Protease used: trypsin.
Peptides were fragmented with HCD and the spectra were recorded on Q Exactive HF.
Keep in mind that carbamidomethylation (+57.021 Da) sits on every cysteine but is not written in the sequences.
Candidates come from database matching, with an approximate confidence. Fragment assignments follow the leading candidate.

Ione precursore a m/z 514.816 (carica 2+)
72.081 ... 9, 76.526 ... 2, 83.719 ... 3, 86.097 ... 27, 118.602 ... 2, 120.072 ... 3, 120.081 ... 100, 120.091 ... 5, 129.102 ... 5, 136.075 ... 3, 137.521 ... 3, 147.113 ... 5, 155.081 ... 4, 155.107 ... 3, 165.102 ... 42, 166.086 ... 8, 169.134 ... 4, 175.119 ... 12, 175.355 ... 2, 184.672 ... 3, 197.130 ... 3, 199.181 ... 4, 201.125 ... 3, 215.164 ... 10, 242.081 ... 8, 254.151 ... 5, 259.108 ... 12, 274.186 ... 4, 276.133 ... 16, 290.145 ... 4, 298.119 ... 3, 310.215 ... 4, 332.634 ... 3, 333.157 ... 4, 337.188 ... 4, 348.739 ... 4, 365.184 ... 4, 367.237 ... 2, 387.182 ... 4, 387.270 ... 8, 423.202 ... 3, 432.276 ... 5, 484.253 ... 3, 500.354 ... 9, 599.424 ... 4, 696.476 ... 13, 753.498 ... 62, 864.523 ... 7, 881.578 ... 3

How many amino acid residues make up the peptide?
9 residues long.

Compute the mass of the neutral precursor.
Subtract 1.00728 from the m/z and multiply the result by 2: 1027.617 Da.

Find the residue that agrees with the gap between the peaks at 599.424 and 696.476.
Spacing 97.052 -> proline (P), residue mass 97.053.

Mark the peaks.
* 120.081 = F immonium
* 753.498 = y7
* 86.097 = L/I immonium
* 276.133 = b2
* 696.476 = y6
* 259.108 = b2-NH3
* 175.119 = y1
* 500.354 = y4
* 72.081 = V immonium
* 387.270 = y3
* 864.523 = y8-NH3
* 254.151 = internal GPV
* 155.081 = internal GP
* 599.424 = y5
* 274.186 = y2
* 348.739 = y6(2+)
* 333.157 = b3
* 169.134 = internal PV-CO
* 197.130 = internal PV

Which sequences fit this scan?
FQGPVLLVR, almost certain

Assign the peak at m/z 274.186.
That peak, m/z 274.186, is y2: the last 2 residues (VR), charge 1+.

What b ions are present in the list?
b2 and b3.

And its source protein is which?
Phosphatidylserine lipase ABHD16A (Abhd16a, Q9Z1Q2, Mus musculus), residues 418 to 426.

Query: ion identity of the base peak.
The ion F immonium accounts for m/z 120.081: the immonium ion of phenylalanine.